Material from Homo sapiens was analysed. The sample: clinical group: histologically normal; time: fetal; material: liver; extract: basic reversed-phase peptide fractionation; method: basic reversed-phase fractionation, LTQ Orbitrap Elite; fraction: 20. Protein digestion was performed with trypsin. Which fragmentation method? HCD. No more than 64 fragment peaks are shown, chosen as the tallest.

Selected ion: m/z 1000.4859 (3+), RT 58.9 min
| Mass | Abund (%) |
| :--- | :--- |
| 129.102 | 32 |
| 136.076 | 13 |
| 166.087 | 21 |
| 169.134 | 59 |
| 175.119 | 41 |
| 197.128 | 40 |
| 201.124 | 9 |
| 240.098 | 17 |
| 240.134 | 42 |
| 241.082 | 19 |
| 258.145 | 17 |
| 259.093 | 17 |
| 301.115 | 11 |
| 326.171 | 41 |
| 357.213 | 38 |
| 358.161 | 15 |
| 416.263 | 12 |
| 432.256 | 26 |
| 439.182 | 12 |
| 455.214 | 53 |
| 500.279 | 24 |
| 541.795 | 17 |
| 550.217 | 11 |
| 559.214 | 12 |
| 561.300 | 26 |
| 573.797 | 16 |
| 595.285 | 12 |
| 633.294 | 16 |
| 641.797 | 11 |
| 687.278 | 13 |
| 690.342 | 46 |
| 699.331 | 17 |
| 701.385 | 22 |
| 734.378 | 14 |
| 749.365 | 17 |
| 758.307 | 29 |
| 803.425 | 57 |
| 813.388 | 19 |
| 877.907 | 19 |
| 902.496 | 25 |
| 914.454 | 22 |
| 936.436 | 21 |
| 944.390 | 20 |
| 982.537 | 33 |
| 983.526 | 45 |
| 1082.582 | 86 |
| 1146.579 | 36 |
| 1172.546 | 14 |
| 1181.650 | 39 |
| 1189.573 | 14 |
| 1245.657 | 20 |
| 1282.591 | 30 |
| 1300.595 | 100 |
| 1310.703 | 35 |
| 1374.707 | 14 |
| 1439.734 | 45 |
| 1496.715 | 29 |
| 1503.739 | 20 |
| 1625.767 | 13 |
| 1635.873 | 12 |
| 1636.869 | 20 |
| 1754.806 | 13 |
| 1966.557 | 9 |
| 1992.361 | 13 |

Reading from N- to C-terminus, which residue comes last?
Arginine, symbol R.

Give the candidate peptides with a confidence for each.
EKVWAHYEEQPVEEVM[Oxidation]PVLEEKER - 0.98

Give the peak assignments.
- 136.076: immonium Y
- 169.134: internal-PV-CO
- 175.119: y1
- 197.128: internal-PV
- 240.134: b2-H2O
- 241.082: internal-EE-H2O
- 258.145: b2
- 259.093: internal-EE
- 326.171: internal-PVE
- 357.213: b3
- 358.161: internal-VEE
- 432.256: y3
- 455.214: internal-PVEE
- 500.279: y8^2
- 541.795: y9-CH4SO^2
- 550.217: internal-YEEQ
- 559.214: internal-HYEE
- 561.300: y4
- 573.797: y9^2
- 641.797: b10-H2O^2
- 690.342: y5
- 699.331: b11^2
- 803.425: y6
- 813.388: b13^2
- 877.907: b14^2
- 902.496: y7
- 914.454: b7
- 982.537: y8-NH3
- 1082.582: y9-CH4SO
- 1146.579: y9
- 1172.546: b9
- 1181.650: y10-CH4SO
- 1245.657: y10
- 1282.591: b10-H2O
- 1300.595: b10
- 1310.703: y11-CH4SO
- 1374.707: y11
- 1439.734: y12-CH4SO
- 1496.715: b12
- 1503.739: y12
- 1625.767: b13
- 1754.806: b14